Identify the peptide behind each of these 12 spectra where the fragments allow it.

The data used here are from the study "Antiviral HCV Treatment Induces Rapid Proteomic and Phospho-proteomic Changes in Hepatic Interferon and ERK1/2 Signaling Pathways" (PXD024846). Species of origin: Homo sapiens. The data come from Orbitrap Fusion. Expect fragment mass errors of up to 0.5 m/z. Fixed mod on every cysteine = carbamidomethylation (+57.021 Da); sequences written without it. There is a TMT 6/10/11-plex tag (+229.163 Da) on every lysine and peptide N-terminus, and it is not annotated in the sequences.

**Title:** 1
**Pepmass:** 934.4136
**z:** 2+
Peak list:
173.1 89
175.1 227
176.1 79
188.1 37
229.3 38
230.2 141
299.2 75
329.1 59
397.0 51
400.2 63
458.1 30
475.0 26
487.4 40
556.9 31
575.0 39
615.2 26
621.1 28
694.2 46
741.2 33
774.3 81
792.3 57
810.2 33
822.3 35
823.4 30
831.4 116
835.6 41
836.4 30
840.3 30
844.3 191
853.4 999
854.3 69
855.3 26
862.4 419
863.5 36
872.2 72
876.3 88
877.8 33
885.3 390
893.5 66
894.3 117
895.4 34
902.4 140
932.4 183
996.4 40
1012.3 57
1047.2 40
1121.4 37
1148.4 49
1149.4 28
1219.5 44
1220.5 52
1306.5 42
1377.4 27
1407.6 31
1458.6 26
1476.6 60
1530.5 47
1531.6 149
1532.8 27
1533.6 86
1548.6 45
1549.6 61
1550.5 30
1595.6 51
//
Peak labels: 175.1 is y1 +R, 621.1 is y5, 996.4 is y8 +THH, 397.0 is b1 +S[+79.9663], 872.2 is b6, 229.3 is y2-NH3, 400.2 is b2-H3PO4, 487.4 is b3-H3PO4, 774.3 is b6-H3PO4, 1012.3 is b8-H3PO4, 1595.6 is b13-H3PO4, 844.3 is a6, 1219.5 is a9, 885.3 is precursor-H3PO4 2+
Ranked matches:
  S[+79.9663]TSATDTHHVEM[+15.9949]AR | 0.95
Modified residues: phosphorylation on S1 and oxidation on M12; Precursor mass error: -0.4 ppm

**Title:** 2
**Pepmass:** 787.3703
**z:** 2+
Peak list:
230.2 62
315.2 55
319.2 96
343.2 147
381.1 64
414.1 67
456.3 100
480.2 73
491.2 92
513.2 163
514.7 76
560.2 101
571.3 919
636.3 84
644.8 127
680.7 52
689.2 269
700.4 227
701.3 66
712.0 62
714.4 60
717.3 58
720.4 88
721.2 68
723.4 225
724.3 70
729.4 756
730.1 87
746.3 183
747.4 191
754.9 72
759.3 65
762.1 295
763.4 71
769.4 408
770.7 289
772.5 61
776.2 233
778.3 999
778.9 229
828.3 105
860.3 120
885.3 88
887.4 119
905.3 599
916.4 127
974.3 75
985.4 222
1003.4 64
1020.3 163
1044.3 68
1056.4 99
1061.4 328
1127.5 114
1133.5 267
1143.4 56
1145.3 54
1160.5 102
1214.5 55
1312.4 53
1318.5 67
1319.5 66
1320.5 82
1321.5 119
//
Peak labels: 491.2 is y5, 1003.4 is y9, 343.2 is b1 +L, 456.3 is b2 +L, 571.3 is b3 +D, 700.4 is b4 +E, 916.4 is b6 +SE, 1312.4 is b10, 560.2 is y6-H3PO4, 689.2 is y7-H3PO4, 776.2 is y8-H3PO4, 905.3 is y9-H3PO4, 1020.3 is y10-H3PO4, 1133.5 is y11-H3PO4, 769.4 is b5-H2O, 985.4 is b7-H3PO4, 1056.4 is b8-H3PO4, 1127.5 is b9-H3PO4, 315.2 is a1, 759.3 is a5, 778.3 is precursor-H2O 2+, 701.3 is b4 13C
Ranked matches:
  LLDESES[+79.9663]AASSR | 0.90
  LLDES[+79.9663]ESAASSR | 0.10
The peaks do not settle the modification site.
Modified residues: phosphorylation on S7; Precursor mass error: +1.6 ppm

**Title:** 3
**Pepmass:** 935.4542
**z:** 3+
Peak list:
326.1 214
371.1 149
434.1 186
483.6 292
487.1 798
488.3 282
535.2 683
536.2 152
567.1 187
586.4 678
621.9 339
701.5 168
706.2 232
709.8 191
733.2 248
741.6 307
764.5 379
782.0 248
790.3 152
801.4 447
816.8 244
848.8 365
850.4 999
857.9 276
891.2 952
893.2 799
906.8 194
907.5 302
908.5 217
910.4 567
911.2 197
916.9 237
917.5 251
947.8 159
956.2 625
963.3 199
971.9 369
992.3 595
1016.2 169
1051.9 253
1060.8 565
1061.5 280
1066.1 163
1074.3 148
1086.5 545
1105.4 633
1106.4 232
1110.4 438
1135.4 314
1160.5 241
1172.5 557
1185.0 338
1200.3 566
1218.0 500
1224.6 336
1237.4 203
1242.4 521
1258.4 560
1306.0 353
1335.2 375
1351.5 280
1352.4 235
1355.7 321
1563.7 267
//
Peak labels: 535.2 is y5, 764.5 is y7 +ND, 893.2 is y8 +E, 992.3 is y9 +V, 1105.4 is y10 +L, 1242.4 is y11 +H, 621.9 is y11 2+, 1355.7 is y12 +L, 816.8 is y14 2+ +YN, 1060.8 is y18 2+, 1110.4 is y19 2+ +V, 910.4 is b6, 1172.5 is b8 +YV, 782.0 is b11 2+ +YNL, 850.4 is b12 2+ +H, 906.8 is b13 2+ +L, 956.2 is b14 2+ +V, 1135.4 is b17 2+ +END, 1258.4 is b19 2+ +FV, 371.1 is y4-NH3, 1051.9 is y18-H2O 2+, 487.1 is b3-H3PO4, 567.1 is b3-H2O, 1237.4 is b9-H3PO4, 1351.5 is b10-H3PO4, 733.2 is b11-H3PO4 2+, 801.4 is b12-H3PO4 2+, 971.9 is b15-H3PO4 2+, 1086.5 is b17-H3PO4 2+, 1160.5 is b18-H3PO4 2+, 857.9 is b13-H3PO4 2+ or y15-NH3 2+, 488.3 is b3-H3PO4 13C, 536.2 is y5 13C, 1106.4 is y10 13C, 1352.4 is b10-H3PO4 13C
Ranked matches:
  T[+79.9663]SSVPEYVYNLHLVENDFVGGR | 0.60
  TS[+79.9663]SVPEYVYNLHLVENDFVGGR | 0.25
  TSS[+79.9663]VPEYVYNLHLVENDFVGGR | 0.15
The peaks do not settle the modification site.

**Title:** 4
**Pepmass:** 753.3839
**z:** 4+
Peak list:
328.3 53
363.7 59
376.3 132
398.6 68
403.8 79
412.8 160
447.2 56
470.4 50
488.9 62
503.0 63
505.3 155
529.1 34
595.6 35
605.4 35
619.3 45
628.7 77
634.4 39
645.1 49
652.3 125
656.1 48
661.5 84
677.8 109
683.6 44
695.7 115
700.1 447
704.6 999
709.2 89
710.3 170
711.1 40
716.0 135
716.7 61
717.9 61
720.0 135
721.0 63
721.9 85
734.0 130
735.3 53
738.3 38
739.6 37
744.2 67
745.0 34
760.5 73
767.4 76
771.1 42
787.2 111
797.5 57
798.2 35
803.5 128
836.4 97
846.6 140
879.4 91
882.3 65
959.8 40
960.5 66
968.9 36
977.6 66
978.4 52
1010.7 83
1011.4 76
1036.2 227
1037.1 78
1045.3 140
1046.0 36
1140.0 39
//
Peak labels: 376.3 is y1 +K, 505.3 is y2 +E, 652.3 is y3 +F, 767.4 is y4 +D, 882.3 is y5 +D, 1011.4 is y6 +E, 704.6 is y10 2+, 1010.7 is y14 2+, 412.8 is b5 2+, 710.3 is b15 3+, 787.2 is b17 3+ +DD, 879.4 is b19 3+ +FE, 1045.3 is y15-H3PO4 2+, 735.3 is b4-H2O, 328.3 is b4-H3PO4 2+, 363.7 is b5-H3PO4 2+, 447.2 is b6-H3PO4 2+, 677.8 is b15-H3PO4 3+, 803.5 is b18-H3PO4 3+, 846.6 is b19-H3PO4 3+
Ranked matches:
  RLS[+79.9663]SAS[+79.9663]TGKPPLSVEDDFEK | 0.35
  RLSS[+79.9663]AS[+79.9663]TGKPPLSVEDDFEK | 0.30
  RLS[+79.9663]SASTGKPPLS[+79.9663]VEDDFEK | 0.10
  RLSS[+79.9663]ASTGKPPLS[+79.9663]VEDDFEK | 0.10
  other | 0.15
The peaks do not settle the modification site.

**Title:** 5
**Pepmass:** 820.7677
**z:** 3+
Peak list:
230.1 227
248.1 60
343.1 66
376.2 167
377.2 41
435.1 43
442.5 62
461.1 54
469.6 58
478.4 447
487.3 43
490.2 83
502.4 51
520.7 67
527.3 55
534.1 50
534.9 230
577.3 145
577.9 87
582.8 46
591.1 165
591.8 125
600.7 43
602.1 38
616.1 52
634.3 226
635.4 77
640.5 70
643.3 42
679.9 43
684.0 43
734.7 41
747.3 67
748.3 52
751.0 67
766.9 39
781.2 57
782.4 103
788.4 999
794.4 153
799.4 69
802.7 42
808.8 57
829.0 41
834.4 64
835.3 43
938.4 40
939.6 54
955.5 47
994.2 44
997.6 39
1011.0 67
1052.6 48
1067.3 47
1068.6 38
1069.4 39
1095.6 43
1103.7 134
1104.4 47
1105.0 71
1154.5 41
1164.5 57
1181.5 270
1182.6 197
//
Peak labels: 376.2 is y1 +K, 490.2 is y2 +N, 577.3 is y3 +S, 634.3 is y4 +G, 747.3 is y5 +L, 834.4 is y6 +S, 997.6 is y7 +Y, 1181.5 is y9 +PS, 343.1 is b1 +L, 487.3 is b3 +SG, 1164.5 is y9-NH3, 955.5 is b7-H3PO4, 478.4 is b7-H3PO4 2+, 1068.6 is b8-H3PO4, 534.9 is b8-H3PO4 2+, 994.2 is b17-H3PO4 2+, 782.4 is a5, 591.1 is y9 2+ or b9-H3PO4 2+, 788.4 is precursor-H3PO4 3+, 377.2 is y1 13C, 635.4 is y4 13C, 835.3 is y6 13C, 1182.6 is y9 13C
Ranked matches:
  LSGS[+79.9663]RQDLIPSYSLGSNK | 0.60
  LS[+79.9663]GSRQDLIPSYSLGSNK | 0.35
The peaks do not settle the modification site.

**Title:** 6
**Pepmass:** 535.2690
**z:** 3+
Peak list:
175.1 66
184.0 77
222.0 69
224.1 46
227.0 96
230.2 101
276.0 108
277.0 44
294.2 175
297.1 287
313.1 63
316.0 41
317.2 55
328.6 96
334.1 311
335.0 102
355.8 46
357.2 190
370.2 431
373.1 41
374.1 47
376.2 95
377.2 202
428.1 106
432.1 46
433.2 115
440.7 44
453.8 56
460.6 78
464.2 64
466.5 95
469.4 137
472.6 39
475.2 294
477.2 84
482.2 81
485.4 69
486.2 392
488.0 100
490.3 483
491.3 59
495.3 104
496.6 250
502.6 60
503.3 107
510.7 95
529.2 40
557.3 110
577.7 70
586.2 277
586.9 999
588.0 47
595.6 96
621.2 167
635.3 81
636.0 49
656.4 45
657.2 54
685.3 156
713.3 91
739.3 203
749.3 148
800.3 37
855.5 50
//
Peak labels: 376.2 is y1 +K, 433.2 is y2 +G, 490.3 is y3 +G, 294.2 is y4 2+ +P, 428.1 is y6 2+ +TS[+79.9663], 377.2 is b1 +M[+15.9949], 621.2 is b3 +PF, 749.3 is b4 +Q, 586.2 is b8 2+, 656.4 is y5-H3PO4, 328.6 is y5-H3PO4 2+, 491.3 is y3 13C
Ranked matches:
  M[+15.9949]PFQTS[+79.9663]PGGK | 0.95
Modified residues: oxidation on M1 and phosphorylation on S6; Precursor mass error: -1.9 ppm

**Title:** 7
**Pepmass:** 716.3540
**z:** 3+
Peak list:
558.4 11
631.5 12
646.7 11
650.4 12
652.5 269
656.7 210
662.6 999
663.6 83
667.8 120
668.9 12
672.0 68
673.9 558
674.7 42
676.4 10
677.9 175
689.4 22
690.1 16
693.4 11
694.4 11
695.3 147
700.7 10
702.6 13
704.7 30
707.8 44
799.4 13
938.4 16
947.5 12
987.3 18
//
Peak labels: none
Ranked matches: unknown

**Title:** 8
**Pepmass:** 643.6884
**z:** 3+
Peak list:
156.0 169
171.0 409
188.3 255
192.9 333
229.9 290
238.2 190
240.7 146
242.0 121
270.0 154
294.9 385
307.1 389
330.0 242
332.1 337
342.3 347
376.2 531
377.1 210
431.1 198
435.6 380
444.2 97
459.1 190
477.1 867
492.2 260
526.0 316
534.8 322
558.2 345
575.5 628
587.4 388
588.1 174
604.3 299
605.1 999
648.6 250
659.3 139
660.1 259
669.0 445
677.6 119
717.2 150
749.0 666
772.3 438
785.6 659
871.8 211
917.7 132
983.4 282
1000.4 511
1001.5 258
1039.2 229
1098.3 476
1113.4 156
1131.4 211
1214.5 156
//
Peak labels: 376.2 is y1 +K, 477.1 is y2 +T, 605.1 is y3 +Q, 983.4 is b6, 492.2 is b6 2+, 1098.3 is b7 +D, 459.1 is y2-H2O, 588.1 is y3-NH3, 558.2 is b3-H3PO4, 659.3 is b4-H3PO4, 772.3 is b5-H3PO4, 1000.4 is b7-H3PO4, 1113.4 is b8-H3PO4, 677.6 is b10-H3PO4 2+, 1001.5 is b7-H3PO4 13C
Ranked matches:
  CVS[+79.9663]TLLDLIQTK | 0.85
  CVST[+79.9663]LLDLIQTK | 0.15
The peaks do not settle the modification site.
Modified residues: phosphorylation on S3; Precursor mass error: -1.3 ppm

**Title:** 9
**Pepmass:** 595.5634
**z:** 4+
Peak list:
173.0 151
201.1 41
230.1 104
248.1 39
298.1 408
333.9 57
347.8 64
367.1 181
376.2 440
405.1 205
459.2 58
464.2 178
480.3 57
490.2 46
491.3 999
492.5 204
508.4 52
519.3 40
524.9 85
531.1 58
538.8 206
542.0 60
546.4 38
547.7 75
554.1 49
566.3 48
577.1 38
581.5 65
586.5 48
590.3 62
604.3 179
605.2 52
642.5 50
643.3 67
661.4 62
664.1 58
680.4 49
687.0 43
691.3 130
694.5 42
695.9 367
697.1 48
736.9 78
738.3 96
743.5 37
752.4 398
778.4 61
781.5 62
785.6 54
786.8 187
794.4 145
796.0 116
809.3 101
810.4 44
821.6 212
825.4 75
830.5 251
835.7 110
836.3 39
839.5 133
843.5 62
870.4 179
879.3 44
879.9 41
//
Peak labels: 376.2 is y1 +K, 491.3 is y2 +D, 604.3 is y3 +I, 691.3 is y4 +S, 778.4 is y5 +S, 843.5 is y12 2+, 367.1 is b1 +H, 480.3 is b2 +L, 298.1 is b3 2+ +D, 694.5 is b4 +V, 809.3 is b5 +D, 405.1 is b5 2+, 661.4 is b9 2+, 680.4 is y10-H3PO4 2+, 736.9 is y11-H3PO4 2+, 794.4 is y12-H3PO4 2+, 695.9 is b10-H3PO4 2+, 752.4 is b11-H3PO4 2+, 796.0 is b12-H3PO4 2+, 839.5 is b13-H3PO4 2+, 605.2 is y3 13C, 810.4 is b5 13C
Ranked matches:
  HLDVDLDRQS[+79.9663]LSSIDK | 0.98
Modified residues: phosphorylation on S10; Precursor mass error: -0.1 ppm

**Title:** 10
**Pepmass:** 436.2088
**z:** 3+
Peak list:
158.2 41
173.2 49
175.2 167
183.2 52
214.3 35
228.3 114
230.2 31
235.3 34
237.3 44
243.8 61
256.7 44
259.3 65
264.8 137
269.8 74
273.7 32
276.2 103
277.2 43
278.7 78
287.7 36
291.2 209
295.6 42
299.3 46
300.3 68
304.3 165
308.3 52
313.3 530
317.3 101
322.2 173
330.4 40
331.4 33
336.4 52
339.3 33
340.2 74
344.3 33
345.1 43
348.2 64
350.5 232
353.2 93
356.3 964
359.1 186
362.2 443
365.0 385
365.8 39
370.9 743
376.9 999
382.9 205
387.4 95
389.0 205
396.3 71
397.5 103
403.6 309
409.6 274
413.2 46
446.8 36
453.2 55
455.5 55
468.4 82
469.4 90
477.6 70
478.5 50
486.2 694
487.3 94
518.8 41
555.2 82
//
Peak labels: 175.2 is y1 +R, 276.2 is y2 +T, 486.2 is y4 +PI, 304.3 is y7 3+ +RTS[+79.9663], 228.3 is b2-H3PO4 2+, 362.2 is b4-H3PO4 2+, 403.6 is precursor-H3PO4 3+, 487.3 is y4 13C
Ranked matches:
  S[+79.9663]RTS[+79.9663]PITR | 0.60
  SRT[+79.9663]S[+79.9663]PITR | 0.35
The peaks do not settle the modification site.

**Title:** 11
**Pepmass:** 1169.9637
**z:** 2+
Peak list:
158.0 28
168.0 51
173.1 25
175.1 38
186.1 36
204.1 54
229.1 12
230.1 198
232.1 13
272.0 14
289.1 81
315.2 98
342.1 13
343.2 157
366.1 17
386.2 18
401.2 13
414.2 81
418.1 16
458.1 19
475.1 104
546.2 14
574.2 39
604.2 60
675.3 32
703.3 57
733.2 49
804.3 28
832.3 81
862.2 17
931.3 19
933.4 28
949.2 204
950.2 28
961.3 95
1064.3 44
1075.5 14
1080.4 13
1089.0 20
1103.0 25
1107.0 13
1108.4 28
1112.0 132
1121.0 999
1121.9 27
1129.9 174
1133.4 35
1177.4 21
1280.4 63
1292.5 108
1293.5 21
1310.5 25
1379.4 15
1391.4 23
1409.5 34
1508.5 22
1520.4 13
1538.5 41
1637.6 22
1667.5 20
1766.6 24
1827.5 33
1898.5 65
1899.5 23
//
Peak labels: 175.1 is y1 +R, 232.1 is y2 +G, 289.1 is y3 +G, 418.1 is y4 +E, 475.1 is y5 +G, 604.2 is y6 +E, 733.2 is y7 +E, 949.2 is y9 +SE, 1064.3 is y10 +D, 343.2 is b1 +I, 414.2 is b2 +A, 574.2 is b3 +C, 703.3 is b4 +E, 832.3 is b5 +E, 961.3 is b6 +E, 1108.4 is b7 +F, 158.0 is y1-NH3, 272.0 is y3-NH3, 458.1 is y5-NH3, 931.3 is y9-H2O, 1133.4 is y11-H3PO4, 1280.4 is y12-H3PO4, 1409.5 is y13-H3PO4, 1538.5 is y14-H3PO4, 1667.5 is y15-H3PO4, 1827.5 is y16-H3PO4, 1898.5 is y17-H3PO4, 1177.4 is b8-H3PO4, 1292.5 is b9-H3PO4, 1379.4 is b10-H3PO4, 1508.5 is b11-H3PO4, 1637.6 is b12-H3PO4, 1766.6 is b13-H3PO4, 315.2 is a1, 386.2 is a2, 546.2 is a3, 675.3 is a4, 804.3 is a5, 933.4 is a6, 1121.0 is precursor-H3PO4 2+, 950.2 is y9 13C, 1293.5 is b9-H3PO4 13C, 1899.5 is y17-H3PO4 13C
Ranked matches:
  IACEEEFS[+79.9663]DSEEEGEGGR | 0.95
Modified residues: phosphorylation on S8; Precursor mass error: -0.8 ppm

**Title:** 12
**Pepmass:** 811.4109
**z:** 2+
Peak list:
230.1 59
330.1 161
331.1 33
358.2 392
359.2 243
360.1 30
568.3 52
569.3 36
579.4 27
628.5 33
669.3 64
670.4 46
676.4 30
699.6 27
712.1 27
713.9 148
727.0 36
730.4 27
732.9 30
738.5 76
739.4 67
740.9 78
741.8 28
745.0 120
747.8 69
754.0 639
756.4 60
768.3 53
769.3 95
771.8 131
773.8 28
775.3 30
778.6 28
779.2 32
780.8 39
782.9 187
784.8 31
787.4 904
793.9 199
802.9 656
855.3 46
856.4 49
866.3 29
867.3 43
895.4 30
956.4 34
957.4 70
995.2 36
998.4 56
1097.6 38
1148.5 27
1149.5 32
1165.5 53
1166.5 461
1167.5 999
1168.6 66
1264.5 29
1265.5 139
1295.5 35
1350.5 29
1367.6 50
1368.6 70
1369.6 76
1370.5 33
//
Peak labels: 359.2 is y3 +PSR, 769.3 is y7, 866.3 is y8 +P, 1167.5 is y11 +LTS, 1264.5 is y12 +P, 358.2 is b1 +Q, 568.3 is b3 +PL, 669.3 is b4 +T, 756.4 is b5 +S, 768.3 is y8-H3PO4, 956.4 is y10-H3PO4, 1149.5 is y11-H2O, 1166.5 is y12-H3PO4, 738.5 is b5-H2O, 1165.5 is b10-H3PO4, 330.1 is a1, 360.1 is y3 13C, 1168.6 is y11 13C
Ranked matches:
  QPLTSPGSVS[+79.9663]PSR | 0.75
  QPLTSPGS[+79.9663]VSPSR | 0.20
The peaks do not settle the modification site.